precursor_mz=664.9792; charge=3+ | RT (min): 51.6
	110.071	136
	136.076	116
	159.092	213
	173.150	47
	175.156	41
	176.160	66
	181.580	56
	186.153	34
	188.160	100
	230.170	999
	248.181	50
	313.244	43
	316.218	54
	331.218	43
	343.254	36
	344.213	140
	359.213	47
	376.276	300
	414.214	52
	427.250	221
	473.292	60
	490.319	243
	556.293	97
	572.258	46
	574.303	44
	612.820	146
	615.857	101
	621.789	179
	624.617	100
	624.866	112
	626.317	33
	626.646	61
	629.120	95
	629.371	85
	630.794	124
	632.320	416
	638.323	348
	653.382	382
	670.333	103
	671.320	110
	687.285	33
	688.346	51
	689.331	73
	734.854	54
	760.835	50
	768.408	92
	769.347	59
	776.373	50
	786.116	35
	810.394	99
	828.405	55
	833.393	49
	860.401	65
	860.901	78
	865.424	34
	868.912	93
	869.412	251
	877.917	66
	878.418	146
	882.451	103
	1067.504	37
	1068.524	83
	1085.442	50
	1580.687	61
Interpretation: [TMT6plex]-NT[Phospho]EDRWNDYNK[TMT6plex] - 99%
Modified residues: a TMT 6/10/11-plex tag on the N-terminus, phosphorylation on T2 and a TMT 6/10/11-plex tag on K11 | Molecular formula: C77[13C]8H128N21[15N]2O30P | Theoretical neutral mass: 1991.9144 Da | Precursor mass error: +0.7 ppm | Share of listed intensity explained: 58% | Bond coverage: 10 of 10 | Species: Plasmodium falciparum
Peaks accounted for: {"y1+": 376.276, "y2+": 490.319, "y3+": 653.382, "y4+": 768.408, "y5+": 882.451, "y6+": 1068.524, "y7++": 612.820, "y8++": 670.333, "y9++": 734.854, "b1+": 344.213, "y2-NH3+": 473.292, "y5-NH3+": 865.424, "y10-H3PO4++": 776.373, "b2-H3PO4+": 427.250, "b3-H3PO4+": 556.293, "b4-H3PO4+": 671.320, "b5-H3PO4++": 414.214, "b8-H3PO4++": 621.789, "a1+": 316.218, "p-H3PO4+++": 632.320, "internal DRWN": 572.258, "imm Y": 136.076, "imm W": 159.092, "cleaved tag": 230.170}

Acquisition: The biological source of the sample is Plasmodium falciparum 3D7. The study examines the role of the calcium-dependent phosphatase PP7 in asexual blood-stage Plasmodium falciparum using a rapamycin-inducible DiCre gene disruption line. Schizonts from vehicle (DMSO) and rapamycin-treated PP7-HA:loxP parasites (five replicates each) were pooled into one TMT10plex set for phosphoproteomics, so each run mixes both conditions. The sample: strain: 3D7 DiCre PP7-HA:loxP; material: schizonts (saponin-lysed parasite pellet); medium: RPMI 1640 with Albumax II in human erythrocytes; extract: SMOAC phosphopeptide enrichment, basic reversed-phase fractionation; tmt channels: vehicle (DMSO) vs rapamycin-induced PP7 disruption, 5 each; fraction: fraction 4. For digestion, trypsin was used. The peptide ions were fragmented by HCD; the mass spectrometer was Orbitrap Eclipse.